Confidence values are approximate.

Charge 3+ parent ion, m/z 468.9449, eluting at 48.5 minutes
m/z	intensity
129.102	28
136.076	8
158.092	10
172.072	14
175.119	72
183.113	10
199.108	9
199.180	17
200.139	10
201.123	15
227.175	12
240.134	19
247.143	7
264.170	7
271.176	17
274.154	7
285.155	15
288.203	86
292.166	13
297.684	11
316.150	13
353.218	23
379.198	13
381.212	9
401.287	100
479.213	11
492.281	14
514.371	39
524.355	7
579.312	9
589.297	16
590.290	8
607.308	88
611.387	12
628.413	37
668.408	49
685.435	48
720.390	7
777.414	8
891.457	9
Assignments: [(175.12, "y1"), (288.20, "y2"), (401.29, "y3"), (514.37, "y4"), (628.41, "y5"), (685.44, "y6"), (292.17, "b2"), (379.20, "b3"), (492.28, "b4"), (607.31, "b5"), (720.39, "b6"), (777.41, "b7"), (891.46, "b8"), (158.09, "y1-NH3"), (271.18, "y2-NH3"), (611.39, "y5-NH3"), (668.41, "y6-NH3"), (274.15, "b2-H2O"), (589.30, "b5-H2O"), (264.17, "a2"), (579.31, "a5"), (172.07, "int GN"), (183.11, "int SL-H2O"), (199.18, "int LL-CO"), (201.12, "int SL"), (227.18, "int LL"), (285.16, "int IGN"), (316.15, "int SLD"), (479.21, "int YSLD"), (136.08, "imm Y")]
Match: KYSLDIGNLLLR
Estimated confidence: near certain
Modified residues: none
Elemental formula: C64H109N17O18
Theoretical neutral mass: 1403.8136 Da
Cleavages seen: 10 of 11
Order not fixed by the main ion series: K1-Y2

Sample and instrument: Method used for fragmentation: HCD. Origin: chemical peptide synthesis.